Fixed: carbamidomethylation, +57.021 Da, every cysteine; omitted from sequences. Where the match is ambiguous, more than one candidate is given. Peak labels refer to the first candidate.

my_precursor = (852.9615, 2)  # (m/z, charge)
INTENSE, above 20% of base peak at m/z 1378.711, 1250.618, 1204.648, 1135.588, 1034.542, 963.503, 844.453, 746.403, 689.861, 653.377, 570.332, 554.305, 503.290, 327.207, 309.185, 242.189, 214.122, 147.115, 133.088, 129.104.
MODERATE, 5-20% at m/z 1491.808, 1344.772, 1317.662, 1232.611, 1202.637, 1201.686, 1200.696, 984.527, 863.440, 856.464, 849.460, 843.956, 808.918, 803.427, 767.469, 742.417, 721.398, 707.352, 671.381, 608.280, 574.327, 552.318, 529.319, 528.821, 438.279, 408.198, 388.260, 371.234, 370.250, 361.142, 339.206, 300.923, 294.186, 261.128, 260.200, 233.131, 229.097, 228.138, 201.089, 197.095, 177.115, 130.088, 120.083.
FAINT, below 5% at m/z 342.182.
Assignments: y1 = 147.115, y2 = 260.200, y3 = 388.260, y4 = 503.290, y5 = 574.327, y6 = 721.398, y7 = 849.460, y8 = 963.503, y9 = 1034.542, y10 = 1135.588, y11 = 1250.618, y12 = 1378.711, y12++ = 689.861, y13 = 1491.808, y13++ = 746.403, y14++ = 803.427, b2 = 214.122, b3 = 327.207, b5 = 570.332, b6 = 671.381, b7 = 742.417, b8 = 856.464, b9 = 984.527, b11 = 1202.637, b12 = 1317.662, y1-H2O = 129.104, y1-NH3 = 130.088, y2-H2O = 242.189, y3-H2O = 370.250, y3-NH3 = 371.234, y11-H2O = 1232.611, b2-NH3 = 197.095, b4-NH3 = 438.279, b5-H2O = 552.318, b6-H2O = 653.377, precursor-H2O++ = 843.956, precursor-NH3++ = 844.453, internal NL = 228.138, F immonium = 120.083
Best hit: VNLKDTANQFADQLK [firm]
Elemental formula: C74H121N21O25; Calculated mass: 1703.8842 Da; Cleavages seen: 14 of 14; Measured neutral mass: 1703.908 Da

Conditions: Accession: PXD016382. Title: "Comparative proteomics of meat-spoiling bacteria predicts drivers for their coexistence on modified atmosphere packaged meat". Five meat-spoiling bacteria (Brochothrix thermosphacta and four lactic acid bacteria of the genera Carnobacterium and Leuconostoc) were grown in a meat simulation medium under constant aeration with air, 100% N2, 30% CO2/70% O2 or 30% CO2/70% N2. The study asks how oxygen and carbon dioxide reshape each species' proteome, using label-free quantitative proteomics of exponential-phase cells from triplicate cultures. The sample: material: bacterial cells; medium: meat simulation medium; time: exponential growth phase. Digestion protease: trypsin. For these measurements the instrument was Q Exactive HF-X and fragmentation was done by HCD.